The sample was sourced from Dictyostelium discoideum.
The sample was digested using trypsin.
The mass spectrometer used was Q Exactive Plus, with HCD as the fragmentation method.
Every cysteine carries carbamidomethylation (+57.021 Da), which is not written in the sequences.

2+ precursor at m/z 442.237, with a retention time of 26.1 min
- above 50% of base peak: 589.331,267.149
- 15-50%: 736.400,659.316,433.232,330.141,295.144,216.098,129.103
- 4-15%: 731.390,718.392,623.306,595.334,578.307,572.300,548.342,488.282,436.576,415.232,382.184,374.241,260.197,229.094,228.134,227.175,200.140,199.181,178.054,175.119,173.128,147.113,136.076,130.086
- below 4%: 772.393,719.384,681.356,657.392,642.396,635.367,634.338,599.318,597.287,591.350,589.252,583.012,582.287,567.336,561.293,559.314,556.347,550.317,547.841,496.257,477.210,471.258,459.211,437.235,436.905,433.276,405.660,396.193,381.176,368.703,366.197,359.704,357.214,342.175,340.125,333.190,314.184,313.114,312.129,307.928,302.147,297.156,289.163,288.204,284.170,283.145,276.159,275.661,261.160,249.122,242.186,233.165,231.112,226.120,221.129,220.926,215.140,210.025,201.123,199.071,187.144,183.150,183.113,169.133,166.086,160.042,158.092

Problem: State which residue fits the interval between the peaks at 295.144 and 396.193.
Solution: The residue matching the gap of 101.049 is threonine (T), residue mass 101.048.

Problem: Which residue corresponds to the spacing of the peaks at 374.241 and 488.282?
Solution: The distance between the peaks is 114.041, which fits the residue mass of asparagine (N), 114.043.

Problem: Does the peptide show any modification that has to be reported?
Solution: No.

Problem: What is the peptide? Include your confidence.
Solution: FFTNNIK
Certainty: 0.99
Could also be: -

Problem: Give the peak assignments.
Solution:
* 129.103 = y1-H2O
* 130.086 = y1-NH3
* 147.113 = y1
* 200.140 = int NI-CO
* 216.098 = int TN
* 221.129 = int FT-CO
* 228.134 = int NI
* 229.094 = int NN
* 231.112 = int FT-H2O
* 242.186 = y2-H2O
* 249.122 = int FT
* 260.197 = y2
* 267.149 = a2
* 295.144 = b2
* 312.129 = int TNN-H2O
* 330.141 = int TNN
* 342.175 = int NNI
* 357.214 = y3-NH3
* 368.703 = y6²⁺
* 374.241 = y3
* 396.193 = b3
* 433.232 = parent-H2O²⁺
* 471.258 = y4-NH3
* 477.210 = int FTNN
* 488.282 = y4
* 572.300 = y5-NH3
* 589.331 = y5
* 718.392 = y6-H2O
* 736.400 = y6

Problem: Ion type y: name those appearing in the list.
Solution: y1, y2, y3, y4, y5 and y6.

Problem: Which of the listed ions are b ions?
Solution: b2 and b3.

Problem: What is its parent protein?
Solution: Uncharacterized protein (DDB_G0288013, Q54JJ4), residues 128 to 134.

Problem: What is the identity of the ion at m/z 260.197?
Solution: What appears at m/z 260.197 is y2, namely the last 2 residues (IK), charge 1+.